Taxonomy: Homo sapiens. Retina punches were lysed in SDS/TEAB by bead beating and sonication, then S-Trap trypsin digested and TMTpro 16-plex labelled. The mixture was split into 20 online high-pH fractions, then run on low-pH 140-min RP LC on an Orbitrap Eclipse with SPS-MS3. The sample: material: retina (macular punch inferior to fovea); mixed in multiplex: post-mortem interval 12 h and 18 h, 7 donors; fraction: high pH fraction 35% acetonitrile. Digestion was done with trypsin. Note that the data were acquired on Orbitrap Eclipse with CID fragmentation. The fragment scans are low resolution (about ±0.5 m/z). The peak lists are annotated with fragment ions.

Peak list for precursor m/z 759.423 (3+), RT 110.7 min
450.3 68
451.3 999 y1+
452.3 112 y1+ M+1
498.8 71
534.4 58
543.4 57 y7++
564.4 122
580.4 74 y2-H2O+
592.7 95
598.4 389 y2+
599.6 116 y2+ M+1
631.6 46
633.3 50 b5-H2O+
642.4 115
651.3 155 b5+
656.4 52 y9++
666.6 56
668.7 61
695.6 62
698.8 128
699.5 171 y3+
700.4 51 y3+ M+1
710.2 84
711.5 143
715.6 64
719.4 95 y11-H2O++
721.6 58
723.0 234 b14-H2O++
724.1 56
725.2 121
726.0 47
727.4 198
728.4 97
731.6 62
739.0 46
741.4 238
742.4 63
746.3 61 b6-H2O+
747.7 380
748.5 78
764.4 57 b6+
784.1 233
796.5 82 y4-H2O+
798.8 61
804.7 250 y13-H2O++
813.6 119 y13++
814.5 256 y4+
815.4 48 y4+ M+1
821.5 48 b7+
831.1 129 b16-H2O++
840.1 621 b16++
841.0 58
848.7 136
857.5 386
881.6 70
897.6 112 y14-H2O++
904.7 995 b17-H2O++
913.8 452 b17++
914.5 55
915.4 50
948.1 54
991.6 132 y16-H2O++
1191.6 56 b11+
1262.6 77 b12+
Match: LYSTWIGGSILASLDTFK(+304.21) (prob. 99%)
Modified residues: a TMTpro tag on K18
Molecular formula: C101[13C]7H167N21[15N]2O30
Matched intensity: 62%
Bonds covered: 10 of 17
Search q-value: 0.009